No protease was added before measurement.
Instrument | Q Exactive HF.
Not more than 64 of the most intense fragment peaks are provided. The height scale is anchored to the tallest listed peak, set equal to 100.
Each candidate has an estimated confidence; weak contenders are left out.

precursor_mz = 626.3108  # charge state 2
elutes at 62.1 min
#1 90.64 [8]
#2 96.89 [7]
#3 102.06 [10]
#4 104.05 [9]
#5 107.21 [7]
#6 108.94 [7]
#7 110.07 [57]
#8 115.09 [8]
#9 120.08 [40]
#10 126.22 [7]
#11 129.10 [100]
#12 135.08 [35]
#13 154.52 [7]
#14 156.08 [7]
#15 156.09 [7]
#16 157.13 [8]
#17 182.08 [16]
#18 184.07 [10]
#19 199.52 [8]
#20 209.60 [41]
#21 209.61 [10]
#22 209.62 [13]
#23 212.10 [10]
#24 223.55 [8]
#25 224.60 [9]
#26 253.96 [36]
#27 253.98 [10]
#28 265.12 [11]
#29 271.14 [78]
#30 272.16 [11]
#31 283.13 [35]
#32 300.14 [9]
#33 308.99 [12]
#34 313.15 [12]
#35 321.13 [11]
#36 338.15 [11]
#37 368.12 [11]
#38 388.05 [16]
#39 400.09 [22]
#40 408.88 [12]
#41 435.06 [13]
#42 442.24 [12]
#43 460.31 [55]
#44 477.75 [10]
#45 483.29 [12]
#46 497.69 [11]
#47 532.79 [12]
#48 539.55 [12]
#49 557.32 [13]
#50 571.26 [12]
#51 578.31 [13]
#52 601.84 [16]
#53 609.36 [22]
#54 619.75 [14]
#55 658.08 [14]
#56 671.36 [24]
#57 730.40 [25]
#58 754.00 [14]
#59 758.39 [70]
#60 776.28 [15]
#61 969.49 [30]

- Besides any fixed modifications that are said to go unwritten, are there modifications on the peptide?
  The answer is no.

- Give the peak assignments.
  182.08 y(1) | 265.12 y(2)-H2O | 283.13 y(2) | 557.32 b(4) | 671.36 b(5) | 730.40 a(6) | 758.39 b(6) | 969.49 b(8)

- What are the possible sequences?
  TRWLNSPNTY
Match probability: 99%
Other possibilities: nothing close

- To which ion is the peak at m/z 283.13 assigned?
  For m/z 283.13, the assignment is y(2): the last 2 residues (TY), charge 1+.